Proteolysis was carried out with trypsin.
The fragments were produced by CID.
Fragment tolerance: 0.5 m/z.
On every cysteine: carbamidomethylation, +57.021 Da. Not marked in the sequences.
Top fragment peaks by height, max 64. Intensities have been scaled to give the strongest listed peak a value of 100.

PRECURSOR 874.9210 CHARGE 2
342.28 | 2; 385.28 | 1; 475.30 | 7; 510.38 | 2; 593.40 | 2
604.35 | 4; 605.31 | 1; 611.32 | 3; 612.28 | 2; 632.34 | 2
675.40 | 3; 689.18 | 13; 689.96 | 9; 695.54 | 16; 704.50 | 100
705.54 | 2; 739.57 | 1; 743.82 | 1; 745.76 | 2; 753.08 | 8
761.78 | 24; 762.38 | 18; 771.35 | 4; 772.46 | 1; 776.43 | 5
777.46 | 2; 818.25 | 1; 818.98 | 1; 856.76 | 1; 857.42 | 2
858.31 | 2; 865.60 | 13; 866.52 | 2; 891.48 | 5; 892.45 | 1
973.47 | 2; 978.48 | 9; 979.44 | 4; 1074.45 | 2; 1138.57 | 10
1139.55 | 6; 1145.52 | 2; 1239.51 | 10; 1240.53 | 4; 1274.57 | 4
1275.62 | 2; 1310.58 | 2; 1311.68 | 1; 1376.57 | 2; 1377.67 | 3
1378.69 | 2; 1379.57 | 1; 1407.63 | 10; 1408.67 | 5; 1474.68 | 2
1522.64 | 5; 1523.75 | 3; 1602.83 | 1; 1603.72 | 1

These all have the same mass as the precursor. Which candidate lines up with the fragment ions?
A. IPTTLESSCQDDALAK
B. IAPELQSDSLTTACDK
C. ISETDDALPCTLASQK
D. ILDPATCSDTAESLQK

D, that is, ILDPATCSDTAESLQK.

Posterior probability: 99%
Assigned peaks: 342.28 = b3; 475.30 = y4; 604.35 = y5; 605.31 = y5 isotope; 611.32 = b6; 612.28 = b6 isotope; 675.40 = y6; 695.54 = y13-H2O^2+; 704.50 = y13^2+; 753.08 = y14-H2O^2+; 761.78 = y14^2+; 771.35 = b7; 772.46 = b7 isotope; 776.43 = y7; 777.46 = y7 isotope; 865.60 = parent-H2O^2+; 891.48 = y8; 892.45 = y8 isotope; 973.47 = b9; 978.48 = y9; 979.44 = y9 isotope; 1074.45 = b10; 1138.57 = y10; 1139.55 = y10 isotope; 1145.52 = b11; 1239.51 = y11; 1240.53 = y11 isotope; 1274.57 = b12; 1275.62 = b12 isotope; 1407.63 = y13; 1408.67 = y13 isotope; 1474.68 = b14; 1522.64 = y14; 1523.75 = y14 isotope